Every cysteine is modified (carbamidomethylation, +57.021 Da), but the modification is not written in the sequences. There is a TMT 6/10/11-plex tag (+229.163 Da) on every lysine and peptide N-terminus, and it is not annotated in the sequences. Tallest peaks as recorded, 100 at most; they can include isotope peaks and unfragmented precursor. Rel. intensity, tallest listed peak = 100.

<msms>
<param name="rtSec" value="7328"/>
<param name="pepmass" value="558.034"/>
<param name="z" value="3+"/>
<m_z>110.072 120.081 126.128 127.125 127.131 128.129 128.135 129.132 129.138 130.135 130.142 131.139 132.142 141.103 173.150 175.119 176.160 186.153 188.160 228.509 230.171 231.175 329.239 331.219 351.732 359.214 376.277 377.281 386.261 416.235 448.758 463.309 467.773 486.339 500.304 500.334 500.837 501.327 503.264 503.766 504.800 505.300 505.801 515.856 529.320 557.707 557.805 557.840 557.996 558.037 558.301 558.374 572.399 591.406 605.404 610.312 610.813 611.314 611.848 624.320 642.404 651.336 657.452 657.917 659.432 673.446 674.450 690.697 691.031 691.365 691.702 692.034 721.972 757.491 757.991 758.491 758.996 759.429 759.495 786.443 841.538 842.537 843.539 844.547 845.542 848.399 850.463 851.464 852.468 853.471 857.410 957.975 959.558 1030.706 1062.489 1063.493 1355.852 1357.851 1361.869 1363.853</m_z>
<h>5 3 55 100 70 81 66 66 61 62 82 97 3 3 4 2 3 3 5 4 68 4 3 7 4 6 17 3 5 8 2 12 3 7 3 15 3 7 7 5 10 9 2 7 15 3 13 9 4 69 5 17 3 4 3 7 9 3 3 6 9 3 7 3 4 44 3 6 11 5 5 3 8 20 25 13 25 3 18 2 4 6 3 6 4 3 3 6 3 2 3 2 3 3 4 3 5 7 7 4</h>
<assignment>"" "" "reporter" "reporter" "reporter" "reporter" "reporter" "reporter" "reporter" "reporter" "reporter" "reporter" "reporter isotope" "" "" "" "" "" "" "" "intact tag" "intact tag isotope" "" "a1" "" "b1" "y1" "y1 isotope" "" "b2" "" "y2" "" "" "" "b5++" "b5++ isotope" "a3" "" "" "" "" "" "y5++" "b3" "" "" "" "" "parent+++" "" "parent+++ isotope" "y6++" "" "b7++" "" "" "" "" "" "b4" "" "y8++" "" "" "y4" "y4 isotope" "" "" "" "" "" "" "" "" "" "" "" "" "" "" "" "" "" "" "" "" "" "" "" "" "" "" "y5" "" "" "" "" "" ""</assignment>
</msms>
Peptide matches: {"EGIIKPISK": 0.99}
PTMs: only the fixed ones | Elemental formula: C69[13C]12H141N14[15N]3O19 | Calculated monoisotopic mass: 1671.0903 Da | Explained intensity: 74% | Neutral mass: 1671.080 Da | Residues the ladder does not order: P6-I7

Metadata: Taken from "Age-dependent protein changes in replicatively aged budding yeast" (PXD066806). Biological source: Saccharomyces cerevisiae. Recorded for this sample: strain: BY4743 (diploid); material: isolated nuclei. The protease used was trypsin. These spectra were measured on Q Exactive.